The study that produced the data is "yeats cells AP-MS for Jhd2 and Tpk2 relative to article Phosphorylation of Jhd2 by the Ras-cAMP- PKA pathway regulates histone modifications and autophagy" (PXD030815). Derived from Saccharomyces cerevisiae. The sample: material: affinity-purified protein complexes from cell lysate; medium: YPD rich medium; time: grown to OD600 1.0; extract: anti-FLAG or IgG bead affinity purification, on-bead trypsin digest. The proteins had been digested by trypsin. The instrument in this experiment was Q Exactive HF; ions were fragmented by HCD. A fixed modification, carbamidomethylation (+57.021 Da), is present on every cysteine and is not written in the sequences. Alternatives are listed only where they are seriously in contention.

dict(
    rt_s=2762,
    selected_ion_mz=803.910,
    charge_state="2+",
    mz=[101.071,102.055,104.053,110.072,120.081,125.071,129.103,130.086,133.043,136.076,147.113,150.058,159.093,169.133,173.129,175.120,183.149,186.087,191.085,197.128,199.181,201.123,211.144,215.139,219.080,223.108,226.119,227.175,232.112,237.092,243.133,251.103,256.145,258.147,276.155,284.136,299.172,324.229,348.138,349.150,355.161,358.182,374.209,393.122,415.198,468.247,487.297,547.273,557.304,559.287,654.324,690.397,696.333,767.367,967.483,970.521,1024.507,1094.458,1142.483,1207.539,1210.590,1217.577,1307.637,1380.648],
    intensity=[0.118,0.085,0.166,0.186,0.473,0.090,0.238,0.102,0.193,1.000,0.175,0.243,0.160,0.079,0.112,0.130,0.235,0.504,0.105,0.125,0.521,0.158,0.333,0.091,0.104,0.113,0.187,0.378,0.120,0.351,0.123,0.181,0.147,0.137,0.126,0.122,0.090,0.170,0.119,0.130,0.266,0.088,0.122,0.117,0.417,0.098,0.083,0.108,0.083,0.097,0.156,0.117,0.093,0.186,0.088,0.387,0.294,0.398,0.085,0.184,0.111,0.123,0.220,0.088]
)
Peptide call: IIYSCPDEALNALK
Match confidence: likely, 70%
Runners-up: something else (unlikely, 30%)
Observed mass: 1605.805 Da
Peaks accounted for:
136.076 → imm Y
199.181 → a2+
970.521 → y9+
227.175 → b2+
129.103 → y1-H2O+
133.043 → imm C(cam)
147.113 → y1+
1217.577 → y11+
130.086 → y1-NH3+
299.172 → ALN internal
1380.648 → y12+
102.055 → imm E